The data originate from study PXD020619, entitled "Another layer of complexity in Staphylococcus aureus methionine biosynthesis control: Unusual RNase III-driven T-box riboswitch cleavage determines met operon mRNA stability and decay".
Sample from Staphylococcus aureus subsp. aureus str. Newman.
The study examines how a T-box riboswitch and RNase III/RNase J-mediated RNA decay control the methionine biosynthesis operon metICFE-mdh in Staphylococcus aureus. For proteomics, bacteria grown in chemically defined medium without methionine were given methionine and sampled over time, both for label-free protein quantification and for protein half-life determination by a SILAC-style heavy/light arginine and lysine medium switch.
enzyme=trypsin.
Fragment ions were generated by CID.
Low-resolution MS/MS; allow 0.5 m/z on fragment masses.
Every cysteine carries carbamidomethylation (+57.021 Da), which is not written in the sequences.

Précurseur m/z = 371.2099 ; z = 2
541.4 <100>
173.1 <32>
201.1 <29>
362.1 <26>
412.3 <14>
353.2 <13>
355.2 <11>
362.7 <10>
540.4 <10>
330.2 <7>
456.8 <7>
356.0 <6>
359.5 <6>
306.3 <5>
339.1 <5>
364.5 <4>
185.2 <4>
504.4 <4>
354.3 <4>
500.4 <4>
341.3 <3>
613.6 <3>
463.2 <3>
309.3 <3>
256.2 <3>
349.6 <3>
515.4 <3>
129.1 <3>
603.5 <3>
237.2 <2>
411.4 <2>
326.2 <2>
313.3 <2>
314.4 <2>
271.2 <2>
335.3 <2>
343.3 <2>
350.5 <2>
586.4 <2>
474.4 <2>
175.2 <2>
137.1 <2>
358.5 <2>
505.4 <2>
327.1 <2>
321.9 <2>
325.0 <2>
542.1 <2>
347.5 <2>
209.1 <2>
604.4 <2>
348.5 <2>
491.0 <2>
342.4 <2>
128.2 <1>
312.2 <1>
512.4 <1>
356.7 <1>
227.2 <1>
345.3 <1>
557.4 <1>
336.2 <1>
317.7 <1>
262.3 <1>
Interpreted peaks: 173.1 (a2) | 185.2 (y1) | 201.1 (b2) | 256.2 (y2) | 271.2 (y5^2) | 330.2 (b3) | 355.2 (y3) | 362.1 (p-18^2) | 412.3 (y4) | 541.4 (y5)
Match: TVEGVAR(+10) (confidence 98%)
Elemental formula: C24[13C]6H54N6[15N]4O11 | Calculated monoisotopic mass: 740.4056 Da | Mass error: -0.5 ppm | Matched intensity: 59% | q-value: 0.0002 | From protein: ATP synthase subunit c (atpE, A6QIV2) | Position in protein: 28-34 | Measured neutral mass: 740.405 Da